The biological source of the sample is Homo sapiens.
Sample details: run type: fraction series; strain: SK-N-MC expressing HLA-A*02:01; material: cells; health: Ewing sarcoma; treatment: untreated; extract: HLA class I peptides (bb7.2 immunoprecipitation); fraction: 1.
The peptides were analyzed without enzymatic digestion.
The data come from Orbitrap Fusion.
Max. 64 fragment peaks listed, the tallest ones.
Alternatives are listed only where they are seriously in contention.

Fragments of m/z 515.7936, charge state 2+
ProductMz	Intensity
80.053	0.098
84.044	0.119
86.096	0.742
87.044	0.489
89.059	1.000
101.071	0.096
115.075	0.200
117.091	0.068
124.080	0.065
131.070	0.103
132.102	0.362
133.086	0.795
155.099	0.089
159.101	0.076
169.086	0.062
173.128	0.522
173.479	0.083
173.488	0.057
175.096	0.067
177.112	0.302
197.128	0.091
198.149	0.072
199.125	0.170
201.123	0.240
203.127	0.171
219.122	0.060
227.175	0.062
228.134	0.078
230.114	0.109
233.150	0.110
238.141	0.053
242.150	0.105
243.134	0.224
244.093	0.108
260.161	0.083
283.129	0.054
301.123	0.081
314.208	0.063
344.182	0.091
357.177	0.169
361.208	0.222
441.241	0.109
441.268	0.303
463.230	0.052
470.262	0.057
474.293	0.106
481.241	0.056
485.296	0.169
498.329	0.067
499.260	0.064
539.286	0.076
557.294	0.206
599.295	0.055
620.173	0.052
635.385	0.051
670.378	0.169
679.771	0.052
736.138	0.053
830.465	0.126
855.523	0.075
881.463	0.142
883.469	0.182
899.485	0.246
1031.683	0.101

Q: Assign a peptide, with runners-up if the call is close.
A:
* SILNELTQL | very high

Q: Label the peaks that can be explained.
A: 132.102 = y1 +L; 260.161 = y2 +Q; 361.208 = y3 +T; 474.293 = y4 +L; 830.465 = y7 +LNE; 201.123 = b2 +SI; 314.208 = b3 +L; 557.294 = b5 +NE; 670.378 = b6 +L; 899.485 = b8 +TQ; 242.150 = y2-H2O; 243.134 = y2-NH3; 344.182 = y3-NH3; 539.286 = b5-H2O; 173.128 = a2; 357.177 = int LNE; 470.262 = int ILNE; 84.044 = Imm-E-H2O; 86.096 = Imm-L/I; 101.071 = Imm-Q

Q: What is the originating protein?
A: Acetyl-CoA carboxylase 2 (ACACB, O00763), residues 1204 to 1212.